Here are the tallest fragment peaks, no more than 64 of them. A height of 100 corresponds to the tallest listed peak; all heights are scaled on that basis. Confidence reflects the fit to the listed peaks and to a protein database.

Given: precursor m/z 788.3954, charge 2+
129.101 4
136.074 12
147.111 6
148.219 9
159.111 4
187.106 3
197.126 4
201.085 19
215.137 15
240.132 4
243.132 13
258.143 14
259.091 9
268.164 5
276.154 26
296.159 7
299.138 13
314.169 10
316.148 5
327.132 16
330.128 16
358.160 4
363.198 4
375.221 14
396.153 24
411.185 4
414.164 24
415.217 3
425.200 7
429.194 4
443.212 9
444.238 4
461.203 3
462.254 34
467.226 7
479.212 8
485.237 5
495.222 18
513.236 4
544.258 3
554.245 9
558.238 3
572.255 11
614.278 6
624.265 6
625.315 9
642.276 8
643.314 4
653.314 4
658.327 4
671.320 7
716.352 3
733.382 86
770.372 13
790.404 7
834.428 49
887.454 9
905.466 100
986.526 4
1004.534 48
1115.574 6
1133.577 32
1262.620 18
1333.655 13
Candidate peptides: {"ELAEEVATPTTATSR": 0.99}
Mods: none
Molecular formula: C65H110N18O27
Theoretical neutral mass: 1574.7788 Da
Error: -1.6 ppm
Observed mass: 1574.776 Da
Order not fixed by the main ion series: E1-L2, P9-A12, T13-R15
Assigned peaks: y3 at 363.198; y7 at 733.382; y8 at 834.428; y9 at 905.466; y10 at 1004.534; y11 at 1133.577; y12 at 1262.620; y13 at 1333.655; b2 at 243.132; b3 at 314.169; b4 at 443.212; b5 at 572.255; b6 at 671.320; y7-NH3 at 716.352; y9-H2O at 887.454; y10-H2O at 986.526; y11-H2O at 1115.574; y13-H2O^2 at 658.327; b3-H2O at 296.159; b4-H2O at 425.200; b5-H2O at 554.245; b6-H2O at 653.314; a2 at 215.137; a4 at 415.217; a5 at 544.258; internal-AE at 201.085; internal-EE at 259.091; internal-AEE at 330.128; internal-EEV at 358.160; internal-AEEV at 429.194

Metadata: Species listed for the study: Yarrowia lipolytica and Rhodotorula toruloides. Conditions of this sample: strain: IFO0880; material: cells; method: label-free data-dependent acquisition, Orbitrap Fusion Lumos. Digestion enzyme: trypsin. Fragmentation method: HCD.